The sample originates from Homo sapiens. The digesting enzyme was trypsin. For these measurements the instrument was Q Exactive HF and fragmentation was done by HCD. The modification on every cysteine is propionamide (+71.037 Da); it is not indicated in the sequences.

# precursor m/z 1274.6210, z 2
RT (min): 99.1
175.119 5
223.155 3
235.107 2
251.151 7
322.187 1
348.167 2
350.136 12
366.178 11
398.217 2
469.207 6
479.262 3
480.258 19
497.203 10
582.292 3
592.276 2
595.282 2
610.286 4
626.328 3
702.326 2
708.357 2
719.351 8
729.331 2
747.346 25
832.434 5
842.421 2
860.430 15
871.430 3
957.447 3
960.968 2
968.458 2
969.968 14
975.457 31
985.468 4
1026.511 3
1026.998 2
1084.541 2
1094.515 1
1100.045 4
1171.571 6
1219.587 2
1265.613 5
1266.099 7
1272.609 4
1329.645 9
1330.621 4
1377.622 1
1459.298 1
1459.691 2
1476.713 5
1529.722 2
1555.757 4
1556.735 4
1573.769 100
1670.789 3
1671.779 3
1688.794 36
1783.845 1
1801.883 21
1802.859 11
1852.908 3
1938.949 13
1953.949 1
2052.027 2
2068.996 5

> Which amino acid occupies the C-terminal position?
R, arginine.

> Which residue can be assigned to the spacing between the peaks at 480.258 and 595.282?
Peak-to-peak difference 115.024; matches aspartate (D), residue mass 115.027.

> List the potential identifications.
1. SFDFIHLDPFGTSVNYLDSAFR: 99%

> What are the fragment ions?
y1 = 175.119; int IH-CO = 223.155; b2 = 235.107; int IH = 251.151; y2 = 322.187; b3 = 350.136; int HLD = 366.178; int FIH = 398.217; a4 = 469.207; int IHLD = 479.262; y4 = 480.258; b4 = 497.203; a5 = 582.292; b5-H2O = 592.276; y5 = 595.282; b5 = 610.286; y6 = 708.357; a6 = 719.351; b6-H2O = 729.331; b6 = 747.346; a7 = 832.434; b7-H2O = 842.421; b7 = 860.430; y7 = 871.430; b8-H2O = 957.447; y17-H2O^2 = 960.968; y8-NH3 = 968.458; y17^2 = 969.968; b8 = 975.457; y8 = 985.468; y18^2 = 1026.511; y9 = 1084.541; y19^2 = 1100.045; y10 = 1171.571; b10 = 1219.587; p-H2O^2 = 1265.613; p-NH3^2 = 1266.099; y11 = 1272.609; y12 = 1329.645; y13-NH3 = 1459.691; y13 = 1476.713; y14-H2O = 1555.757; y14-NH3 = 1556.735; y14 = 1573.769; y15-H2O = 1670.789; y15-NH3 = 1671.779; y15 = 1688.794; y16-H2O = 1783.845; y16 = 1801.883; y17 = 1938.949; b17 = 1953.949; y18 = 2052.027; b18 = 2068.996

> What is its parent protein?
tRNA (guanine(27)-N(2))-dimethyltransferase (TRMT1L, Q7Z2T5), residues 366 to 387.

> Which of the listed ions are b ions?
b2, b3, b4, b5, b6, b7, b8, b10, b17 and b18.

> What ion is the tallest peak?
The ion y14 gives the peak at m/z 1573.769; it corresponds to the last 14 residues (PFGTSVNYLDSAFR), charge 1+.

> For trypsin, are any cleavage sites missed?
None.